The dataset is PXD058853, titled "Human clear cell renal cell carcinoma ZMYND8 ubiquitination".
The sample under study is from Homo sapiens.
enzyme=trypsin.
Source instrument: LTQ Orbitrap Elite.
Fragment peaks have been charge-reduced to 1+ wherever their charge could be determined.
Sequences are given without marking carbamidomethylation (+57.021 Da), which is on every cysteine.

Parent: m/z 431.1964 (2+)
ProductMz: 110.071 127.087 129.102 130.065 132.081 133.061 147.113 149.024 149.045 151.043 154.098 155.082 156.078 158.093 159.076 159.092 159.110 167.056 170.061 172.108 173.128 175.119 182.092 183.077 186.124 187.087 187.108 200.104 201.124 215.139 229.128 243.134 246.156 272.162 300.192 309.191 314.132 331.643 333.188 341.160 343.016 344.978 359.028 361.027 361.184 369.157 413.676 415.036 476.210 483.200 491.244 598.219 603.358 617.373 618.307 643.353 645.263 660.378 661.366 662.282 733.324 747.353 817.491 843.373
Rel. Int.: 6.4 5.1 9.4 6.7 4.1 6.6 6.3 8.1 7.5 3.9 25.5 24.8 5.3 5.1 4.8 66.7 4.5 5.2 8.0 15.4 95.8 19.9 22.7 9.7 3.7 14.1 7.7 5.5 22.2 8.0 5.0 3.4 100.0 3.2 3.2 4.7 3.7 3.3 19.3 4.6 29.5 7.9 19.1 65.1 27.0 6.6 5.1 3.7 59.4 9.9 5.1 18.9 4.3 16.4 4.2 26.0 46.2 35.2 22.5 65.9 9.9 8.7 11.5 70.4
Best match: QAWDDAR, probability 99%
Calculated monoisotopic mass: 860.3777 Da; Error: +0.7 ppm; Intensity explained: 43%; Bonds covered: 6 of 6; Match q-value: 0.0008; Organism: Homo sapiens; Precursor neutral mass: 860.378 Da; Specificity: one end was not made by the enzyme
Fragment matches:
| m/z | ion |
|---|---|
| 246.156 | y2 |
| 159.092 | immonium W |
| 662.282 | y5 |
| 476.210 | y4 |
| 645.263 | y5-NH3 |
| 361.184 | y3 |
| 182.092 | b2-H2O |
| 175.119 | y1 |
| 598.219 | b5-H2O |
| 172.108 | a2 |
| 733.324 | y6 |
| 483.200 | b4-H2O |
| 183.077 | b2-NH3 |
| 369.157 | b3-NH3 |
| 200.104 | b2 |
| 158.093 | y1-NH3 |
| 229.128 | y2-NH3 |
| 331.643 | y5++ |